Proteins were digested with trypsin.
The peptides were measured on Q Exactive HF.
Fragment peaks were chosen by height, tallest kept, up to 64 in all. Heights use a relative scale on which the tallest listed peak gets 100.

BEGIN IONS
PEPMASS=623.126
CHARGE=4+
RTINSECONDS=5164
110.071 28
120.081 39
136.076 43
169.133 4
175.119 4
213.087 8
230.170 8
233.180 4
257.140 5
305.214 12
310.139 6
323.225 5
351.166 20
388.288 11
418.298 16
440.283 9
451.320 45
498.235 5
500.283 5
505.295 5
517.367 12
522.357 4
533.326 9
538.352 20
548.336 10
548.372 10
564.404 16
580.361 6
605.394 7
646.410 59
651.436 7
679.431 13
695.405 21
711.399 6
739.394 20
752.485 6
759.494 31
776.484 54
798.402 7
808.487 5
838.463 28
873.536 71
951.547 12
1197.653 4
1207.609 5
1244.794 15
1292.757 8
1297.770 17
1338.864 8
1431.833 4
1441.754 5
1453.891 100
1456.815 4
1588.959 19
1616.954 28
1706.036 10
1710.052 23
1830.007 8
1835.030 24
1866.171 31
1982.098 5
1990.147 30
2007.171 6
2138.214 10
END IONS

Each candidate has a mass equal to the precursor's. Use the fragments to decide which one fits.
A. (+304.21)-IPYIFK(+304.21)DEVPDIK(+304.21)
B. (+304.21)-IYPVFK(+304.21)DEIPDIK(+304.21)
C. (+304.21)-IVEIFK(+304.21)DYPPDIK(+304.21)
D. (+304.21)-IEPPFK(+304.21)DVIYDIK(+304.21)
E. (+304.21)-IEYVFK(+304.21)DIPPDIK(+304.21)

The answer is C. Per candidate, the matched b and y ions number 5 for A, 5 for B, 12 for C, 4 for D and 7 for E.

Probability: 99%
Fragment ions: y1 451.320, y2 564.404, y3 679.431, y4 776.484, y5 873.536, b1 418.298, b2 517.367, b3 646.410, b4 759.494, b6 1338.864, b7 1453.891, b8 1616.954, a8 1588.959, int PD 213.087, int PPD 310.139, int K(+304.21)D 548.336, int FK(+304.21)D 695.405, int K(+304.21)DY 711.399, int IFK(+304.21)D 808.487, imm F 120.081, imm Y 136.076, whole tag 305.214